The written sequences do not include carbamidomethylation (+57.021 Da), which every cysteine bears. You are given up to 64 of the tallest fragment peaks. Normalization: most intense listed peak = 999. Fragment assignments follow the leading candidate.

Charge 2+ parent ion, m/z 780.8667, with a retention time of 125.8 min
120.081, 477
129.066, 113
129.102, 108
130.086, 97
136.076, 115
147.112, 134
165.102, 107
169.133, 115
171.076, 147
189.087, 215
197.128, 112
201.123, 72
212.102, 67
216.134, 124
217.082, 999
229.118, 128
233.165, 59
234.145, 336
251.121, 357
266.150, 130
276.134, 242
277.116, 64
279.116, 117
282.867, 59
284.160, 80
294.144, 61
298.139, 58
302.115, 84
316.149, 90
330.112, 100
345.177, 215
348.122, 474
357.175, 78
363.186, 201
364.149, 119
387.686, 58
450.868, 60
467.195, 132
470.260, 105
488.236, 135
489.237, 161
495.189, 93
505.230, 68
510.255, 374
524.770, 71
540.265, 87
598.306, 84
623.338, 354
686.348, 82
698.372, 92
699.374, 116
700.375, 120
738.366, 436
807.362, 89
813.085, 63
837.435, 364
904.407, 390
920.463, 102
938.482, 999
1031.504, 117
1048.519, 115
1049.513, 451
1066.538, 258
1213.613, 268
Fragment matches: y1 (147.112), y2 (234.145), y3 (363.186), y4 (510.255), y5 (623.338), y6 (738.366), y7 (837.435), y8 (938.482), y9 (1066.538), y10 (1213.613), b2 (217.082), b3 (348.122), b4 (495.189), y1-H2O (129.102), y1-NH3 (130.086), y2-H2O (216.134), y3-H2O (345.177), y8-H2O (920.463), y9-H2O (1048.519), y9-NH3 (1049.513), y9-H2O²⁺ (524.770), y10-H2O²⁺ (598.306), b3-H2O (330.112), a2 (189.087), a4 (467.195), int. TV (201.123), int. DL (229.118), int. MF-CO (251.121), int. FQ (276.134), int. FE (277.116), int. MF (279.116), int. TVD-H2O (298.139), int. TVD (316.149), int. FES (364.149), int. DLFE (505.230), imm. F (120.081)
ID: TDMFQTVDLFESK
Reliability: 99%
PTMs: none
Calculated mass: 1559.7178 Da
Explained intensity: 75%
Backbone bonds with an ion: 11 of 12
Precursor neutral mass: 1559.719 Da
Stretches of unproven order: T1-D2

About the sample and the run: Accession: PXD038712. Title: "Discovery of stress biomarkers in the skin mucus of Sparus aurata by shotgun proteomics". Sample from Sparus aurata. Sample details: material: skin mucus; treatment: hypoxia. The proteins had been digested by trypsin. Measured on Q Exactive.